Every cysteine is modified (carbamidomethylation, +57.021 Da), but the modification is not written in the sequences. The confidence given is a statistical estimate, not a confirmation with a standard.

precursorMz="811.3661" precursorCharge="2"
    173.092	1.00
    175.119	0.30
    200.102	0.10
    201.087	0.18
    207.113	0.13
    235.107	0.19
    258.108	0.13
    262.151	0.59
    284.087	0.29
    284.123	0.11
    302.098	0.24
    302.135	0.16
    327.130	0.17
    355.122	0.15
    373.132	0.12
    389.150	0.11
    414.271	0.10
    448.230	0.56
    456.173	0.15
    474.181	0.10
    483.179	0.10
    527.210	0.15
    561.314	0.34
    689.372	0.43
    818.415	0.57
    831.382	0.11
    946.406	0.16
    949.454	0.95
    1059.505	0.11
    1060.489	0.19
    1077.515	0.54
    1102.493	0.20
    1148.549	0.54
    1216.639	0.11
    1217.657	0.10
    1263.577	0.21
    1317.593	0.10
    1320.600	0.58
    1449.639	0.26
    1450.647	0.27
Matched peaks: 173.092 b2, 175.119 y1, 200.102 AQ internal, 201.087 AE internal, 258.108 EQ internal, 262.151 y2, 284.087 EGD-18 internal, 284.123 b3-18, 302.098 EGD internal, 302.135 b3, 373.132 AEGD internal, 389.150 QME internal, 448.230 y3, 456.173 b5-18, 474.181 b5, 527.210 b6-18, 561.314 y4, 689.372 y5, 818.415 y6, 949.454 y7, 1059.505 y8-18, 1060.489 y8-17, 1077.515 y8, 1148.549 y9, 1263.577 y10, 1320.600 y11, 1449.639 y12, 1450.647 y12 13C
Candidates, best first:
* TAEGDAQMEQLWSR (prob. 99%)
Formula: C67H104N20O25S
Precursor mass error: -1.6 ppm
Cleavages seen: 12 of 13
Protein match: Sporulation related protein (SPO2925, Q5LPC3)
Protein positions: 318-331
Precursor neutral mass: 1620.718 Da

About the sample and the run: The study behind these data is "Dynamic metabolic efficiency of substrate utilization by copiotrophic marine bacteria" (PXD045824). Species in the dataset: Alteromonas macleodii and Ruegeria pomeroyi DSS-3. Sample conditions: strain: DSS-3; material: cells; medium: acetate. The peptides come from proteins digested with trypsin. MS used: Orbitrap Fusion.